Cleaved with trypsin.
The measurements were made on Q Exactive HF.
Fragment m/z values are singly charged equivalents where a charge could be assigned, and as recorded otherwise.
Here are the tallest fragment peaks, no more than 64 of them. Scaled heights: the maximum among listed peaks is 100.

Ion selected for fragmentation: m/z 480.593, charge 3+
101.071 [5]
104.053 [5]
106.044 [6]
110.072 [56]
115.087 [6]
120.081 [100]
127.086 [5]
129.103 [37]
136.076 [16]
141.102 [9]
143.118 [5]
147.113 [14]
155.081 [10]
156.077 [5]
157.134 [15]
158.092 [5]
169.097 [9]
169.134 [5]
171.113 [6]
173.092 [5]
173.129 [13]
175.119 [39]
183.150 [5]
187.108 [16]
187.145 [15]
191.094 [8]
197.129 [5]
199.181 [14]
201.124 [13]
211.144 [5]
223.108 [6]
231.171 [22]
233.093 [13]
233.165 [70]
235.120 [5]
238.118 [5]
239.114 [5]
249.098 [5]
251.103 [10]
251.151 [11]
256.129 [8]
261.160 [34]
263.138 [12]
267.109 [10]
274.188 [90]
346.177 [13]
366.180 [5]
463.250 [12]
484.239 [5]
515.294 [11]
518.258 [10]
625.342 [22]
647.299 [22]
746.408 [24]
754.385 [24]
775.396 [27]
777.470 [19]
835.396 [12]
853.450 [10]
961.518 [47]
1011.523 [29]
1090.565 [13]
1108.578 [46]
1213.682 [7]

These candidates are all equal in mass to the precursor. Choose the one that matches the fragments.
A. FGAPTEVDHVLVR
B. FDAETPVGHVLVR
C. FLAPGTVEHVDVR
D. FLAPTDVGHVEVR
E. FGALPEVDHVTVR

FLAPGTVEHVDVR, option C. Tally of matched b and y ions: 2 for A, 2 for B, 8 for C, 5 for D and 2 for E.

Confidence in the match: 0.99
Assigned peaks: immonium H 110.07, immonium F 120.08, internal-PG-CO 127.09, internal-AP-CO 141.10, internal-PG 155.08, y1-NH3+ 158.09, internal-AP 169.10, internal-TV-CO 173.13, y1+ 175.12, internal-TV 201.12, a2+ 233.17, internal-PGT-H2O 238.12, internal-EH-CO 239.11, internal-EH-H2O 249.10, internal-PGT 256.13, b2+ 261.16, internal-EH 267.11, y2+ 274.19, internal-VEH 366.18, internal-PGTVE 484.24, y5+ 625.34, y6+ 754.39, y7+ 853.45, y9+ 1011.52, y10-H2O+ 1090.57, y10+ 1108.58